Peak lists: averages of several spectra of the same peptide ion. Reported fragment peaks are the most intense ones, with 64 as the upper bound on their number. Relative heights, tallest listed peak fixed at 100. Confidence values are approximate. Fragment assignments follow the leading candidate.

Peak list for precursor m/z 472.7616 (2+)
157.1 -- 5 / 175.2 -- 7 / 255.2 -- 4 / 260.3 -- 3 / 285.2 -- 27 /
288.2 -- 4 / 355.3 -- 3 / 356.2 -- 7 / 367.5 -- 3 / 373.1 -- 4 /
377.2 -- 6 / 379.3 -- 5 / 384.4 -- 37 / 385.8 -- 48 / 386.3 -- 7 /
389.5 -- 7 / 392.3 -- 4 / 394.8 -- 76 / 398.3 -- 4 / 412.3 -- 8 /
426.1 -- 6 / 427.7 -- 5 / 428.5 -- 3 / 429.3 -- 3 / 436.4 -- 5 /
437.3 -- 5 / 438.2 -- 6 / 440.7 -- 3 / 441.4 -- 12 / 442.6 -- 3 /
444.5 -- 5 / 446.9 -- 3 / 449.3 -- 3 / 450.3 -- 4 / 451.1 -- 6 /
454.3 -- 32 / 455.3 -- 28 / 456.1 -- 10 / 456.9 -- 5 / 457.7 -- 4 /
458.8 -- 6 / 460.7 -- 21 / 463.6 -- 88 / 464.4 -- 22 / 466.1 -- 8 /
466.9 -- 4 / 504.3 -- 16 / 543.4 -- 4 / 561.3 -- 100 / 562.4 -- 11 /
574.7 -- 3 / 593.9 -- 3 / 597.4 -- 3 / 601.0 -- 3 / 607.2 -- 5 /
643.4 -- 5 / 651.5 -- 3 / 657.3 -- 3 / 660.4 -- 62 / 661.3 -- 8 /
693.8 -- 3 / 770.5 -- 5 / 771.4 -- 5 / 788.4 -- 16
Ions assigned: 175.2 [y1], 285.2 [b3], 288.2 [y2], 384.4 [b4], 394.8 [y7++], 441.4 [b5], 463.6 [prec-H2O++], 504.3 [y4], 543.4 [y5-H2O], 561.3 [y5], 562.4 [y5 isotope], 643.4 [y6-NH3], 657.3 [b7], 660.4 [y6], 661.3 [y6 isotope], 788.4 [y7]
Peptide candidates:
1) GVQVGDTIR: 99%
Mods: none
Monoisotopic mass: 943.5087 Da
Explained intensity: 58%
Bonds covered: 6 of 8
Order not shown by the fragments: G1-V2, D6-T7

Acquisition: Taxon: Schizosaccharomyces pombe. MS2 fragmentation method: CID. Low-resolution MS/MS; allow 0.5 m/z on fragment masses.